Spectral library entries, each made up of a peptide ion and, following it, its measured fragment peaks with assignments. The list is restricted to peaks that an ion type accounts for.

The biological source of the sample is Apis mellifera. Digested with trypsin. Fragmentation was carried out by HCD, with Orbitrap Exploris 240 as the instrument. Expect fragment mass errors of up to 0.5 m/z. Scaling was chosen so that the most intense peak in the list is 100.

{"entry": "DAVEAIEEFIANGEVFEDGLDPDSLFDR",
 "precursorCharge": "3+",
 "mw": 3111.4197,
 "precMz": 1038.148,
 "mz_values": [159.1,175.2,187.2,286.2,290.2,300.2,415.2,437.3,486.2,599.4,637.4,638.3,849.5,850.5,964.5,1004.6,1134.6,1135.6,1249.7,1525.8,1526.8],
 "intensity_values": [12,29,19,18,9,22,20,12,21,10,39,15,100,55,24,12,16,12,10,11,10],
 "ion": ["a2","y1","b2","b3","y2","b6^2","b4","y3","b5","b6","y5","y5 13C","y7","y7 13C","y8","b9","y10","y10 13C","y11","y13","y13 13C"]}
Certainty: 0.99